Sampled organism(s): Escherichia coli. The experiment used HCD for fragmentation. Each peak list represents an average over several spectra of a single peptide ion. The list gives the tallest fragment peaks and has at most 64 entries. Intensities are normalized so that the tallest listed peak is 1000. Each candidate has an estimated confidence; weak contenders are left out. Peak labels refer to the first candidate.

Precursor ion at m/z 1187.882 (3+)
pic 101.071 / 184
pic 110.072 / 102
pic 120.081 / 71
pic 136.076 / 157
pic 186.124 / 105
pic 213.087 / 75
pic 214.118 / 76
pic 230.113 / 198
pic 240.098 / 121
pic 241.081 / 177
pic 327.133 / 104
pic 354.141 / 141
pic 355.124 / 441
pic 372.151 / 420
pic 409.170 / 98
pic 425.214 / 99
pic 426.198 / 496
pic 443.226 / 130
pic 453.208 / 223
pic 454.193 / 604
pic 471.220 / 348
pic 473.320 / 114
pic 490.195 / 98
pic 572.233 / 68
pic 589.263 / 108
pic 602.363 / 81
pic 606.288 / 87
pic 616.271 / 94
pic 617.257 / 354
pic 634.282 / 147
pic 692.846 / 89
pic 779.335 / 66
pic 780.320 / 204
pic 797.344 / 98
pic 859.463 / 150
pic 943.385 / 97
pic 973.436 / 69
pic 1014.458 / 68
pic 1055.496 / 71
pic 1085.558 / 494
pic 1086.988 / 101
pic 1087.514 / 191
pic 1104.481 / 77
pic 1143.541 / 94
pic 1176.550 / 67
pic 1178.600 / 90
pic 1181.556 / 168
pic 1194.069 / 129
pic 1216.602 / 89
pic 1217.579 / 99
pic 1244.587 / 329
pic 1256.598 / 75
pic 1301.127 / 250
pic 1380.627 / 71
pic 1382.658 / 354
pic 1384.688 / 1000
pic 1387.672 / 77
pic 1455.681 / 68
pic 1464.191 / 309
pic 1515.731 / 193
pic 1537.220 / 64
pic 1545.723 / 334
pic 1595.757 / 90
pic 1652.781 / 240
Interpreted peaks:
- 101.071: a1
- 110.072: imm. H
- 136.076: imm. Y
- 186.124: int NV-CO
- 214.118: int NV
- 230.113: a2
- 240.098: b2-H2O
- 241.081: b2-NH3
- 327.133: int YY
- 354.141: b3-H2O
- 355.124: b3-NH3
- 372.151: b3
- 426.198: int VYY
- 443.226: a4
- 453.208: b4-H2O
- 454.193: b4-NH3
- 471.220: b4
- 473.320: y4
- 490.195: int YYY
- 589.263: int VYYY
- 602.363: y5
- 606.288: a5
- 616.271: b5-H2O
- 617.257: b5-NH3
- 634.282: b5
- 692.846: y13(2+)
- 779.335: b6-H2O
- 780.320: b6-NH3
- 797.344: b6
- 859.463: y8
- 943.385: b7-NH3
- 1085.558: y10
- 1216.602: y11
- 1384.688: y13
- 1455.681: y25-H2O(2+)
- 1515.731: y14
- 1537.220: y26-H2O(2+)
- 1595.757: y27(2+)
- 1652.781: y15
First choice: QENVYYYITTLN[+0.9840]ENYHMPAMPEGAEEGIRK [tentative]; alternatively QENVYYYITTLNEN[+0.9840]YHMPAMPEGAEEGIRK [tentative]; alternatively QEN[+0.9840]VYYYITTLNENYHMPAMPEGAEEGIRK [doubtful]
Localization is not certain.
From protein: Pyruvate dehydrogenase E1 component (aceE, P0AFG8); Organism: Escherichia coli